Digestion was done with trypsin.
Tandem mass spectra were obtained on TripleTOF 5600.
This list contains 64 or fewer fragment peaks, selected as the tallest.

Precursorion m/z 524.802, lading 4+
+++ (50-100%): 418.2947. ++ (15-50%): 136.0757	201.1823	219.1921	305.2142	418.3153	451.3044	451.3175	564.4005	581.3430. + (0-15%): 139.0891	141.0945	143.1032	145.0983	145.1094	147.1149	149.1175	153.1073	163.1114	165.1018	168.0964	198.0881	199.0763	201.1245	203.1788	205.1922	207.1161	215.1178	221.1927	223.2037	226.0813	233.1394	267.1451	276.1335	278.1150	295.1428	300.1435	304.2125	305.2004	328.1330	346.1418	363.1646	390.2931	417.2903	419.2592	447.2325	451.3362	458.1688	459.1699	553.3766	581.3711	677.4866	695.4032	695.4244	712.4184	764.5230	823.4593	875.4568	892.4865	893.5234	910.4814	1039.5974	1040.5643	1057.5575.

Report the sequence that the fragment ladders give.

At charge 4+, a precursor m/z of 524.802 gives a neutral mass of 2095.179 Da.

y ions read from the C-terminal end; the starting point is water plus a proton (19.018):
y1 451.3175: +432.2997 = K(+304.21)
y2 564.4005: +113.0830 = L/I
y3 677.4866: +113.0861 = L/I
y4 764.5230: +87.0364 = S
Last y ion to MH+: 1331.66 = residues not identified by this step

b ions read from the N-terminal end; the starting point is a proton (1.007):
b1 418.2947: +417.2874 = L/I with the terminal +304.21
b3 695.4032: +277.1085 = a gap, perhaps N + Y
b4 823.4593: +128.0561 = Q
b5 910.4814: +87.0221 = S
b6 1057.5575: +147.0761 = F

b 1057.5575 plus y 764.5230 differs from the neutral mass plus two protons by 275.11 = a gap, perhaps F + Q, or M(+15.99) + Q

From these steps alone: (itraq8)-L<277.1085>QSF<275.11>SLLK(itraq8). L = Leu or Ile.

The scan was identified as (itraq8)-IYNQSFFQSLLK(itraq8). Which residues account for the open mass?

- YN: calculated 277.106, observed 277.1085
- FQ: calculated 275.127, observed 275.11
Whole peptide: calculated 2095.193 Da, measured 2095.179.

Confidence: 0.99
Fragment assignments:
imm Y: 136.0757
whole tag: 305.2142
int(QSF): 363.1646
b1+: 418.2947
y1+: 451.3175
y2+: 564.4005
y3+: 677.4866
b3+: 695.4032
y4+: 764.5230
b4+: 823.4593
b5-H2O+: 892.4865
b5+: 910.4814
b6+: 1057.5575